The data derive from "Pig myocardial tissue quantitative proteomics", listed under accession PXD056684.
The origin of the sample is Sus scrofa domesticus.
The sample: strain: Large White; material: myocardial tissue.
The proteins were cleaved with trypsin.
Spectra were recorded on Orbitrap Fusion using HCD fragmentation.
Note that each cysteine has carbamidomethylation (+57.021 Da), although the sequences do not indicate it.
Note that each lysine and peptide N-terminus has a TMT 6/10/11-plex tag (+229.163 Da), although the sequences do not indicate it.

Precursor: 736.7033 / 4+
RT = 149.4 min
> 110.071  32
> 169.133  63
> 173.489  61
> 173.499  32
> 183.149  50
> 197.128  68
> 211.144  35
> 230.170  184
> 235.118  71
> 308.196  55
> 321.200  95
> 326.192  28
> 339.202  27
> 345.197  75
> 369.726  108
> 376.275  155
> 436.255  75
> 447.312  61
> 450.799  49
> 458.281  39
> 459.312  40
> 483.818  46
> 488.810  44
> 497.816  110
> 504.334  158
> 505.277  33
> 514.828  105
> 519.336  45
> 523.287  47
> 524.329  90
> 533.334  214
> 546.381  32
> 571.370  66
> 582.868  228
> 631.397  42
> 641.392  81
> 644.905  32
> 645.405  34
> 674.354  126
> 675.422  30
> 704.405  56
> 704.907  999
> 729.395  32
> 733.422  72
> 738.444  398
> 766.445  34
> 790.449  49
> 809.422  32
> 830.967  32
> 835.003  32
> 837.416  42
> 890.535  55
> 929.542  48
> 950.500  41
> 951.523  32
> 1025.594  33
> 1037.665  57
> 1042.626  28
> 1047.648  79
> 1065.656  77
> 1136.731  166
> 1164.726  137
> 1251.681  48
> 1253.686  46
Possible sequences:
  RPIPISTAVPPIQSPLPVIPHQK - 90%
Mods: only the fixed ones | Formula: C132[13C]8H233N33[15N]2O33 | Monoisotopic mass: 2942.7839 Da | Error: +0.1 ppm | Cleavages seen: 9 of 22 | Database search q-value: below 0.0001 | Residues whose order the peaks leave open: R1-T7, P11-L16, P17-I19
Fragment annotation:
110.071: Imm-H
230.170: intact tag
308.196: int(PIP)
321.200: y(3)²⁺
339.202: int(PIQ)
369.726: y(4)²⁺
376.275: y(1)
436.255: int(PPIQ)
488.810: b(7)-H2O²⁺
497.816: b(7)²⁺
504.334: y(2)
523.287: int(PPIQS)
524.329: y(7)²⁺
533.334: b(8)²⁺
582.868: b(9)²⁺
631.397: b(10)²⁺
641.392: y(3)
738.444: y(4)
835.003: b(14)-H2O²⁺
890.535: y(14)²⁺
1037.665: a(8)
1047.648: y(7)
1065.656: b(8)
1136.731: a(9)
1164.726: b(9)